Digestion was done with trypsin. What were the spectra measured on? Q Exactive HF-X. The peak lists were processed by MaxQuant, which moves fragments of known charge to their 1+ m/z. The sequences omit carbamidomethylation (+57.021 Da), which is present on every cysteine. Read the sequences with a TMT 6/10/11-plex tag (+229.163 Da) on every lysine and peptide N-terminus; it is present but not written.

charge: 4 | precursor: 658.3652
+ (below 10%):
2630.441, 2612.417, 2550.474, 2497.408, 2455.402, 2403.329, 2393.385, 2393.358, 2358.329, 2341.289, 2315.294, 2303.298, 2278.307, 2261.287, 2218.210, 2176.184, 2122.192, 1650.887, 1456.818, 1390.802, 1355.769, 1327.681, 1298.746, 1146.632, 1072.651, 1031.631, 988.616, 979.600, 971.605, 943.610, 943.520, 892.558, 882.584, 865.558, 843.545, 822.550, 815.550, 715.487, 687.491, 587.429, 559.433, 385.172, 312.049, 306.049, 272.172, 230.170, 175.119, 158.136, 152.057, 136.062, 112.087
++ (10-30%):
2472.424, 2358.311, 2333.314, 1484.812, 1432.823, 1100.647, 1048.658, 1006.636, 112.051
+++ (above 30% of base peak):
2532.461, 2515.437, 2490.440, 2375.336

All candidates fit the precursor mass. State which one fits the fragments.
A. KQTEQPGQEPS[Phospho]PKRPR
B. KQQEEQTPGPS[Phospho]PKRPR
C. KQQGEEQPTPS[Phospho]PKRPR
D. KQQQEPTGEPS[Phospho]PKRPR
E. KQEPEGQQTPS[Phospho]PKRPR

D; KQQQEPTGEPS[Phospho]PKRPR. The b and y ions that match come to 8 for A, 8 for B, 8 for C, 12 for D and 7 for E.

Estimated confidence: very strong, 99%
Ions assigned:
175.119: y1
272.172: y2
882.584: y5
1146.632: y7
587.429: b1
715.487: b2
843.545: b3
971.605: b4
1100.647: b5
1298.746: b7
1355.769: b8
1484.812: b9
865.558: y5-NH3
1048.658: y7-H3PO4
1432.823: y11-H3PO4
1650.887: b11-H3PO4
2261.287: b14-H3PO4
559.433: a1
687.491: a2
815.550: a3
943.610: a4
1072.651: a5
1456.818: a9
2630.441: prec
385.172: int(EPTG)
112.087: imm. R-NH3
230.170: tag ion